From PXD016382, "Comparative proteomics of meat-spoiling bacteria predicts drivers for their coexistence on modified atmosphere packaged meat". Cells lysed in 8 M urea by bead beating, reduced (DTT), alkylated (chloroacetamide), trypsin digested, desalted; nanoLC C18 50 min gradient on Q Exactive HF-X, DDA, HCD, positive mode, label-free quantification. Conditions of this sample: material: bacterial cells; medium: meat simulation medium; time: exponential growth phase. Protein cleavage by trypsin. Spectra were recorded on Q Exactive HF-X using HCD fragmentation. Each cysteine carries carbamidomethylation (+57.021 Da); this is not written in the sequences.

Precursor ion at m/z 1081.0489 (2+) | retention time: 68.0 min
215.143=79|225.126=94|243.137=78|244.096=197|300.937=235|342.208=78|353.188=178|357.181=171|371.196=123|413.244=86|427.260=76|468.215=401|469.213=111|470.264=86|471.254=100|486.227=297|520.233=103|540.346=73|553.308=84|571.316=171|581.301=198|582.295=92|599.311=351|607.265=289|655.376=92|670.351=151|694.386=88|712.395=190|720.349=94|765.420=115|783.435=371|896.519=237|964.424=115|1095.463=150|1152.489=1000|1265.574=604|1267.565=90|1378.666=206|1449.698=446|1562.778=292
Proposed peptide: ELQDIIAILGMDEISDEEK 0.99
Molecular formula: C92H153N21O36S; Theoretical neutral mass: 2160.0508 Da; Error: +15.0 ppm; Explained intensity: 86%; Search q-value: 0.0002; Organism: Brochothrix thermosphacta; Neutral mass: 2160.083 Da; Residues whose order the peaks leave open: E1-L2, D12-E13, D16-K19
Matched peaks: a2+ at 215.143 | b2-H2O+ at 225.126 | b2+ at 243.137 | int QD at 244.096 | int DII at 342.208 | b3-H2O+ at 353.188 | int LQD at 357.181 | b3+ at 371.196 | int DIIA at 413.244 | b4-H2O+ at 468.215 | int LQDI at 470.264 | b4+ at 486.227 | y4+ at 520.233 | a5+ at 571.316 | b5-H2O+ at 581.301 | b5+ at 599.311 | y5+ at 607.265 | b6-H2O+ at 694.386 | b6+ at 712.395 | y6+ at 720.349 | b7-H2O+ at 765.420 | b7+ at 783.435 | b8+ at 896.519 | y8+ at 964.424 | y9+ at 1095.463 | y10+ at 1152.489 | y11+ at 1265.574 | y12+ at 1378.666 | y13+ at 1449.698 | y14+ at 1562.778